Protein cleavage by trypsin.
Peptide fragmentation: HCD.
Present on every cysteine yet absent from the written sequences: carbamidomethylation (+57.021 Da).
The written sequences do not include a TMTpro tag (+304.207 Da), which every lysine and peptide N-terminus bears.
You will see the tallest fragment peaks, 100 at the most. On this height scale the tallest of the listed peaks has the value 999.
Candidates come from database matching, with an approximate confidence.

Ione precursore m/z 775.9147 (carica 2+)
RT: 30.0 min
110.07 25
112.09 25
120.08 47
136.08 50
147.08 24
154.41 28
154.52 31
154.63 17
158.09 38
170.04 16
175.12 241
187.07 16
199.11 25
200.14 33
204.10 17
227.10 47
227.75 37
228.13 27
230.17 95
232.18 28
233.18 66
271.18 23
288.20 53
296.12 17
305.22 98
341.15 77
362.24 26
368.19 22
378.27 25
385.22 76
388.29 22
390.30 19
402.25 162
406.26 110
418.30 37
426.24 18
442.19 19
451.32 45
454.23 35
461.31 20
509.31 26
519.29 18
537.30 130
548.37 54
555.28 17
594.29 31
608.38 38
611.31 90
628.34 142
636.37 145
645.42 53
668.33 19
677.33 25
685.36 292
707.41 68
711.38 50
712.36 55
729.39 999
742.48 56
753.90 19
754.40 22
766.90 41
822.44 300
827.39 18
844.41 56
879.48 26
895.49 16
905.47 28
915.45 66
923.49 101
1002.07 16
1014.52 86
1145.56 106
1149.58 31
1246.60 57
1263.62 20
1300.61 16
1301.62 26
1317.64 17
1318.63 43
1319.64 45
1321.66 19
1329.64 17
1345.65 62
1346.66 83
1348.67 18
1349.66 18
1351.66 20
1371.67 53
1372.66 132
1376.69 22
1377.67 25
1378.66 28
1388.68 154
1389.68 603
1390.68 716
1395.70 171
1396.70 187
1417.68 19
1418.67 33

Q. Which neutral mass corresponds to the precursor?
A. Neutral mass: 1549.815 Da; formula: (m/z − 1.00728) × 2.

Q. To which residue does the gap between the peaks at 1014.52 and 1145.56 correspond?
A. The spacing of 131.04 matches methionine (M), whose residue mass is 131.04.

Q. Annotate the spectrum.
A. {"729.39": "y(6)", "822.44": "b(5)", "175.12": "y(1)", "402.25": "y(3)", "636.37": "b(3)", "628.34": "y(5)", "537.30": "b(2)", "406.26": "b(1)", "1145.56": "y(10)", "923.49": "b(6)", "305.22": "tag ion", "611.31": "y(5)-NH3", "1014.52": "y(9)", "341.15": "int PEN", "385.22": "y(3)-NH3", "707.41": "b(4)", "915.45": "y(8)", "1246.60": "b(9)-NH3", "844.41": "y(7)", "712.36": "y(6)-NH3", "288.20": "y(2)", "711.38": "y(6)-H2O", "227.10": "int PE", "766.90": "p-H2O²⁺", "608.38": "a(3)", "158.09": "y(1)-NH3", "454.23": "int PENL", "200.14": "int NL-CO", "1149.58": "b(8)", "905.47": "b(6)-H2O", "228.13": "int NL", "509.31": "a(2)", "199.11": "int TP", "112.09": "immonium R-NH3", "378.27": "a(1)", "271.18": "y(2)-NH3", "1263.62": "b(9)", "442.19": "int TPEN", "827.39": "y(7)-NH3", "519.29": "b(2)-H2O", "187.07": "int AD", "895.49": "a(6)"}

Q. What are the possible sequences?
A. TMVADTPENLR, 99%

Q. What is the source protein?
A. LIM and SH3 domain protein 1 (LASP1, Q14847), residues 63 to 73.

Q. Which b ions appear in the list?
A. b1, b2, b3, b4, b5, b6, b8 and b9.